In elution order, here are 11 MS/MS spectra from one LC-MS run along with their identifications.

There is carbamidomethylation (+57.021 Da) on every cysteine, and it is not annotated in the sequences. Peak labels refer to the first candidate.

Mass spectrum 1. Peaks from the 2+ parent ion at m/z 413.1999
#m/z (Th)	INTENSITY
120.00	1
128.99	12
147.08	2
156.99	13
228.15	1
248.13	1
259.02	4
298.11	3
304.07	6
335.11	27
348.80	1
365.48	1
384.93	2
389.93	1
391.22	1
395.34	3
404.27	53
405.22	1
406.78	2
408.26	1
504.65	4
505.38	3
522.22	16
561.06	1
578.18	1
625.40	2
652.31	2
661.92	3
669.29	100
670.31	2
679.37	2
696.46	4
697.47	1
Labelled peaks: 147.08 -> y1 +K | 248.13 -> y2 +T | 522.22 -> y4 +NC | 669.29 -> y5 +F | 335.11 -> y5^2+ | 156.99 -> b2 +GV | 304.07 -> b3 +F | 578.18 -> b5 +NC | 128.99 -> a2 or y1-H2O | 404.27 -> prec-H2O^2+ | 670.31 -> y5 isotope
Likeliest peptide: GVFNCTK
P(correct): 99%
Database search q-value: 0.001

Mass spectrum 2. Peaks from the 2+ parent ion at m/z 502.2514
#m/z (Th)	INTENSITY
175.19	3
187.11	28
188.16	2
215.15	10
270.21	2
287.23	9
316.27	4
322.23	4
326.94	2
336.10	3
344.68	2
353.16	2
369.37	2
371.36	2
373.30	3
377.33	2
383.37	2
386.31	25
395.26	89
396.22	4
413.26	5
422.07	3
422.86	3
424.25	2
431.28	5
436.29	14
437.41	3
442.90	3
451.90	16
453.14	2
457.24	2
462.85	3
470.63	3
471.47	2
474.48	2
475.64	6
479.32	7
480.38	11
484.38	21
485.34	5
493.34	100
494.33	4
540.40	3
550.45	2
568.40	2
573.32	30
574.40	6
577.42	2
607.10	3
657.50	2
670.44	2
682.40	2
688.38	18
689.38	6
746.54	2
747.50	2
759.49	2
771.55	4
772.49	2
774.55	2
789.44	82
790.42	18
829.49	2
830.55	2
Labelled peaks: 175.19 -> y1 +R | 322.23 -> y2 +F | 436.29 -> y3 +N | 573.32 -> y4 +H | 287.23 -> y4^2+ | 688.38 -> y5 +D | 789.44 -> y6 +T | 395.26 -> y6^2+ | 451.90 -> y7^2+ +L | 215.15 -> b2 +TL | 316.27 -> b3 +T | 431.28 -> b4 +D | 568.40 -> b5 +H | 682.40 -> b6 +N | 386.31 -> y6-H2O^2+ | 413.26 -> b4-H2O | 187.11 -> a2 | 493.34 -> prec-H2O^2+ | 437.41 -> y3 isotope | 574.40 -> y4 isotope | 689.38 -> y5 isotope | 790.42 -> y6 isotope
Likeliest peptide: TLTDHNFR
P(correct): 99%
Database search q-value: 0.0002

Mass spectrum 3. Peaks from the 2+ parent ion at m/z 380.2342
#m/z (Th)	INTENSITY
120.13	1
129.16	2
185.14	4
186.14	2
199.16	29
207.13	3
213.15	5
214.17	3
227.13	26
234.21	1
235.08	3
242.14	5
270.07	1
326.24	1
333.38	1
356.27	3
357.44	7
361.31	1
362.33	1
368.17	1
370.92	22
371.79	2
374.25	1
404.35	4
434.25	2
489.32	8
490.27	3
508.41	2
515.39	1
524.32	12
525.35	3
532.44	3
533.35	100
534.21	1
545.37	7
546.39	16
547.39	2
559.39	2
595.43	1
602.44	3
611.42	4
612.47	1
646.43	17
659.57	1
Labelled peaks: 404.35 -> y4 | 533.35 -> y5 +E | 646.43 -> y6 +L | 227.13 -> b2 +IL | 356.27 -> b3 +E | 199.16 -> a2 | 534.21 -> y5 isotope
Likeliest peptide: ILEAVSK
P(correct): 99%
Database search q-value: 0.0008

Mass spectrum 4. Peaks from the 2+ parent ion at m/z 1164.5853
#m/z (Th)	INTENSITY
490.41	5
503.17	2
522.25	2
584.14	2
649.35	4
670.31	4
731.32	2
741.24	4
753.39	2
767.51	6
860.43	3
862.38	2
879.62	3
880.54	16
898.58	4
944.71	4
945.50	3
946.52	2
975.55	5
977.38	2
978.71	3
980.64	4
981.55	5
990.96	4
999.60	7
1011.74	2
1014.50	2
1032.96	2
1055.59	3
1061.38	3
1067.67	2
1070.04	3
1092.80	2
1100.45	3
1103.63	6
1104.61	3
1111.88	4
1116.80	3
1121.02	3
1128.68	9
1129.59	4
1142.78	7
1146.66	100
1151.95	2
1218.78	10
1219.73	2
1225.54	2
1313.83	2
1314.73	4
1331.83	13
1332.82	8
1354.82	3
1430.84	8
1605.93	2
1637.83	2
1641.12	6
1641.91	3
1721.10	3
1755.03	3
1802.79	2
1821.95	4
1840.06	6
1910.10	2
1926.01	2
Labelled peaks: 490.41 -> y4 | 975.55 -> y8 | 1103.63 -> y9 +K | 1218.78 -> y10 +D | 1331.83 -> y11 +L | 1430.84 -> y12 +V | 1641.12 -> y14 +PL | 1755.03 -> y15 +N | 898.58 -> b8 | 1926.01 -> b17 | 1313.83 -> y11-H2O | 1314.73 -> y11-NH3 | 670.31 -> b6-H2O | 767.51 -> b7-H2O | 880.54 -> b8-H2O | 980.64 -> b9-NH3 | 1092.80 -> b10-H2O | 1821.95 -> b16-NH3 | 1104.61 -> y9 isotope | 1219.73 -> y10 isotope | 1332.82 -> y11 isotope
Likeliest peptide: TTENQNPLVLDKNEEISQQK
P(correct): 90%
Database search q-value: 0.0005

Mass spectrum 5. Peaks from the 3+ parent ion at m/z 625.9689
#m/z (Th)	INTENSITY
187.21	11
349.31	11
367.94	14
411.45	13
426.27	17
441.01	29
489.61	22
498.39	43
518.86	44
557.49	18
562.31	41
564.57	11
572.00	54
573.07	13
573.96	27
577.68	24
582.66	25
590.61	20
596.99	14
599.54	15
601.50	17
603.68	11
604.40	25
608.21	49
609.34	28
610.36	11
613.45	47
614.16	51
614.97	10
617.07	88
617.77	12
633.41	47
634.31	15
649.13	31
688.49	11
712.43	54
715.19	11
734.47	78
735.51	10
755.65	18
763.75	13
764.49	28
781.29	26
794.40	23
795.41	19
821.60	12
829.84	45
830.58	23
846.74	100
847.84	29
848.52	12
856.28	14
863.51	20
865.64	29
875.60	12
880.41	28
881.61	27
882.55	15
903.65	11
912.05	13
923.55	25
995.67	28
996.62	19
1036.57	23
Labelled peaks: 349.31 -> y3 +MAK | 562.31 -> y5 +NV | 633.41 -> y6 +A | 734.47 -> y7 +T | 367.94 -> y7^2+ | 712.43 -> b7 | 880.41 -> b9 +PA | 441.01 -> b9^2+ | 995.67 -> b10 +D | 498.39 -> b10^2+ | 572.00 -> b11^2+ +F | 715.19 -> b14^2+ +TAN | 764.49 -> b15^2+ +V | 829.84 -> b16^2+ +M | 865.64 -> b17^2+ +A | 863.51 -> y8-H2O | 649.13 -> b13-H2O^2+ | 613.45 -> b12-H2O^2+ or a6 | 634.31 -> y6 isotope | 735.51 -> y7 isotope
Likeliest peptide: STSHVEAPADFTANVMAK
P(correct): 99%
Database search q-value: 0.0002

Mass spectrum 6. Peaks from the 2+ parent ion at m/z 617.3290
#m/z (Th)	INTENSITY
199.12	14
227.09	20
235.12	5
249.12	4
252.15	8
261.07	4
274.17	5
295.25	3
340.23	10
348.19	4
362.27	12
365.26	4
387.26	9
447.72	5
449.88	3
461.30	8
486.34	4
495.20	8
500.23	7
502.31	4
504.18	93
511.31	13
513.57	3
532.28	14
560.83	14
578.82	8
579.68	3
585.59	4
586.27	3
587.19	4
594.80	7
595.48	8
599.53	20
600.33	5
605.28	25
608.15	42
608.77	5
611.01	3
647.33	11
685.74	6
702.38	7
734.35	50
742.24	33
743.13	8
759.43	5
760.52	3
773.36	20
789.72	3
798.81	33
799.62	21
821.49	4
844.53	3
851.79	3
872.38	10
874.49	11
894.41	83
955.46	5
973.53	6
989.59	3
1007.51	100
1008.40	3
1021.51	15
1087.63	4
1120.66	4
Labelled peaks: 261.07 -> y2 +NK | 362.27 -> y3 +T | 532.28 -> y5 +GL | 647.33 -> y6 +D | 734.35 -> y7 +S | 894.41 -> y8 +C | 447.72 -> y8^2+ | 1007.51 -> y9 +L | 504.18 -> y9^2+ | 1120.66 -> y10 +L | 560.83 -> y10^2+ | 227.09 -> b2 +LL | 340.23 -> b3 +L | 500.23 -> b4 +C | 587.19 -> b5 +S | 702.38 -> b6 +D | 759.43 -> b7 +G | 872.38 -> b8 +L | 973.53 -> b9 +T | 1087.63 -> b10 +N | 495.20 -> y9-H2O^2+ | 955.46 -> b9-H2O | 199.12 -> a2 | 844.53 -> a8 | 608.15 -> prec-H2O^2+ | 1008.40 -> y9 isotope
Likeliest peptide: LLLCSDGLTNK
P(correct): 99%
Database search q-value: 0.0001

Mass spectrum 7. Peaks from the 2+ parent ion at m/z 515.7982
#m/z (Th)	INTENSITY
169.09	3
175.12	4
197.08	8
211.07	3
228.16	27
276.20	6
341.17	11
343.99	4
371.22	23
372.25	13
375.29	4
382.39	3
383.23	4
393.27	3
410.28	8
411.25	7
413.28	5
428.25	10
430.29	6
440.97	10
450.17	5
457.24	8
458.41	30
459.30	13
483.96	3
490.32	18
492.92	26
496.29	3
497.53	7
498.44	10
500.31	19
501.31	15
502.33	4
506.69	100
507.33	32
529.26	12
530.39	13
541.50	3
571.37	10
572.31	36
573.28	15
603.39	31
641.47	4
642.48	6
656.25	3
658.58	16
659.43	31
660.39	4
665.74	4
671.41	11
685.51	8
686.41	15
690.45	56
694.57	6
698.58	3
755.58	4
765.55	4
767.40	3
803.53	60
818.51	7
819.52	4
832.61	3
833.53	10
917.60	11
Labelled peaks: 175.12 -> y1 +R | 276.20 -> y2 +T | 375.29 -> y3 +V | 490.32 -> y4 +D | 603.39 -> y5 +L | 690.45 -> y6 +S | 803.53 -> y7 +L | 917.60 -> y8 +N | 228.16 -> b2 +IN | 341.17 -> b3 +L | 428.25 -> b4 +S | 541.50 -> b5 +L | 755.58 -> b7 +DV | 211.07 -> b2-NH3 | 410.28 -> b4-H2O | 506.69 -> prec-H2O^2+
Likeliest peptide: INLSLDVTR
P(correct): 99%
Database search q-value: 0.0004

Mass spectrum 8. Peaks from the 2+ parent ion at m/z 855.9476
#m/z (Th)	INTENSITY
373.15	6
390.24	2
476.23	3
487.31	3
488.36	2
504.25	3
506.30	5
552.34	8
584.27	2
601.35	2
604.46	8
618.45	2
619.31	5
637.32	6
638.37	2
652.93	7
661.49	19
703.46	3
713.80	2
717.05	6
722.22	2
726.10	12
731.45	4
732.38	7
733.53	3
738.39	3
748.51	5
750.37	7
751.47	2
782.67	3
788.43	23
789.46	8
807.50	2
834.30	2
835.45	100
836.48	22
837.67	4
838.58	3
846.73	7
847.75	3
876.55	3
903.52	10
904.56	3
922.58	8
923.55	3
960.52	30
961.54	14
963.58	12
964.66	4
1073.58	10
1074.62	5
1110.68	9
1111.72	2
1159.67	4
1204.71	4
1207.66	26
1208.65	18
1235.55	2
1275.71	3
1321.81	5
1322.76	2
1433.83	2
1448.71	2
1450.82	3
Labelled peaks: 552.34 -> y4 | 738.39 -> y6 +GE | 835.45 -> y7 +P | 963.58 -> y8 +K | 1110.68 -> y9 +F | 1207.66 -> y10 +P | 604.46 -> y10^2+ | 1321.81 -> y11 +N | 661.49 -> y11^2+ | 1450.82 -> y12 +E | 726.10 -> y12^2+ | 390.24 -> b3 +FIE | 504.25 -> b4 +N | 601.35 -> b5 +P | 748.51 -> b6 +F | 876.55 -> b7 +K | 1159.67 -> b10 +PGE | 584.27 -> b5-NH3 | 731.45 -> b6-NH3 | 476.23 -> a4 | 836.48 -> y7 isotope | 964.66 -> y8 isotope | 1111.72 -> y9 isotope | 1208.65 -> y10 isotope | 1322.76 -> y11 isotope
Likeliest peptide: FIENPFKPGETLYR
P(correct): 99%
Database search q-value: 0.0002

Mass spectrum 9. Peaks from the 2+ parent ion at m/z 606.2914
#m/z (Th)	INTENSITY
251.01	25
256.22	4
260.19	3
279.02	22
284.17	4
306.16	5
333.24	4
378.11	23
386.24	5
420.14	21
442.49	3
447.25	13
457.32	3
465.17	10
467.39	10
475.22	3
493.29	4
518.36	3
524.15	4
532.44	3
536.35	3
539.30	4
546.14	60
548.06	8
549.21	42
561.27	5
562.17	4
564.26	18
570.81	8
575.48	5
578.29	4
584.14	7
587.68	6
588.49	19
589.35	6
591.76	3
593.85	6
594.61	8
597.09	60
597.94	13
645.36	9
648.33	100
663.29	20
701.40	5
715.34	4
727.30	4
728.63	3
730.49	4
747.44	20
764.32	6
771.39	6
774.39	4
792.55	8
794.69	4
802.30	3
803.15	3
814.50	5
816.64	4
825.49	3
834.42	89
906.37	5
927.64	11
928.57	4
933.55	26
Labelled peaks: 306.16 -> y2 +MR | 420.14 -> y3 +N | 549.21 -> y4 +E | 648.33 -> y5 +V | 747.44 -> y6 +V | 834.42 -> y7 +S | 933.55 -> y8 +V | 467.39 -> y8^2+ | 279.02 -> b2 +DY | 378.11 -> b3 +V | 465.17 -> b4 +S | 564.26 -> b5 +V | 663.29 -> b6 +V | 906.37 -> b8 +EN | 447.25 -> b4-H2O | 546.14 -> b5-H2O | 645.36 -> b6-H2O | 774.39 -> b7-H2O | 251.01 -> a2 | 764.32 -> a7 | 597.09 -> prec-H2O^2+
Likeliest peptide: DYVSVVENMR
P(correct): 99%
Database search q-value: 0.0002

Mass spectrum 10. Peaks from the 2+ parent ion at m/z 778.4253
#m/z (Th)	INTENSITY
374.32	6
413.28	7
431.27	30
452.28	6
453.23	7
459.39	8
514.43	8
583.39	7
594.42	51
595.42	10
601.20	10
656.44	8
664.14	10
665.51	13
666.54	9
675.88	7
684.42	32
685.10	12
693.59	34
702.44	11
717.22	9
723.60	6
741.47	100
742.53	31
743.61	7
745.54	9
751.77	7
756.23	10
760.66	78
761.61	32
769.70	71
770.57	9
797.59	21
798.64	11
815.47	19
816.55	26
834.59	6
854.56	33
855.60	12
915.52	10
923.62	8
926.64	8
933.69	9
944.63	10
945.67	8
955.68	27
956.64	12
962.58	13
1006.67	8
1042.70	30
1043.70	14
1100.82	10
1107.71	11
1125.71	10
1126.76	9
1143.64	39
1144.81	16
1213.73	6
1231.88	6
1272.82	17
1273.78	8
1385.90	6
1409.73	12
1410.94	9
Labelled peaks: 374.32 -> y4 | 431.27 -> y5 +G | 594.42 -> y6 +Y | 741.47 -> y7 +F | 854.56 -> y8 +L | 955.68 -> y9 +T | 1042.70 -> y10 +S | 1143.64 -> y11 +T | 1272.82 -> y12 +E | 1385.90 -> y13 +L | 693.59 -> y13^2+ | 514.43 -> b5 | 702.44 -> b7 +ST | 815.47 -> b8 +L | 962.58 -> b9 +F | 1409.73 -> b14 | 583.39 -> b6-H2O | 797.59 -> b8-H2O | 944.63 -> b9-H2O | 1107.71 -> b10-H2O | 684.42 -> b7-H2O or y13-H2O^2+ | 1125.71 -> b10 or y11-H2O | 769.70 -> prec-H2O^2+ | 595.42 -> y6 isotope | 742.53 -> y7 isotope | 798.64 -> b8-H2O isotope | 855.60 -> y8 isotope | 956.64 -> y9 isotope | 1043.70 -> y10 isotope | 1144.81 -> y11 isotope | 1273.78 -> y12 isotope
Likeliest peptide: AVLETSTLFYGGGIK
P(correct): 99%
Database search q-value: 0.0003

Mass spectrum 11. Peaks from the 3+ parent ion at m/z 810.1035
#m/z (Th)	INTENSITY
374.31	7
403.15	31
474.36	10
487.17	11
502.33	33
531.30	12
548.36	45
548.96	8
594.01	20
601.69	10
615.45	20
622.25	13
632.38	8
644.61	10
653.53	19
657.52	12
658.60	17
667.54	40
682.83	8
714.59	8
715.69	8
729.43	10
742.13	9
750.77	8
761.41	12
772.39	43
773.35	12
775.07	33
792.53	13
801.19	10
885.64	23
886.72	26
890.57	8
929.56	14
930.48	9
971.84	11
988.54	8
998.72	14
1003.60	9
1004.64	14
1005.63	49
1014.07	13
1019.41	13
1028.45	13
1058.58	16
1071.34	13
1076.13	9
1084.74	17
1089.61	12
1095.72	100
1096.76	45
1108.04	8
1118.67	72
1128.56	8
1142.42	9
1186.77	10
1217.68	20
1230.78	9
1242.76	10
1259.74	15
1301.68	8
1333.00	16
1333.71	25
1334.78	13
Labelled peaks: 374.31 -> y3 +INK | 657.52 -> y6 +GLI | 885.64 -> y8 +ID | 998.72 -> y9 +L | 1095.72 -> y10 +P | 548.36 -> y10^2+ | 1242.76 -> y11 +F | 622.25 -> y11^2+ | 750.77 -> y13^2+ +EQ | 1108.04 -> y19^2+ | 729.43 -> b6 | 929.56 -> b8 +SI | 1058.58 -> b9 +E | 1186.77 -> b10 +Q | 594.01 -> b10^2+ | 1333.71 -> b11 +F | 667.54 -> b11^2+ | 886.72 -> b15^2+ | 971.84 -> b17^2+ +GL | 1028.45 -> b18^2+ +I | 1084.74 -> b19^2+ +I | 658.60 -> b11-H2O^2+ | 772.39 -> y7 or b13^2+ | 930.48 -> b8 isotope | 1096.76 -> y10 isotope | 1334.78 -> b11 isotope
Likeliest peptide: VDKEEQSIEQFPLIDGLIINK
P(correct): 99%
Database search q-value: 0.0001

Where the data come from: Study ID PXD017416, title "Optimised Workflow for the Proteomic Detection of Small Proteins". Sampled organism(s): Bacillus subtilis subsp. subtilis str. 168. Proteins were subjected to digestion with trypsin. The peptide ions were fragmented by CID. MS2 resolution: low (0.5 m/z tolerance).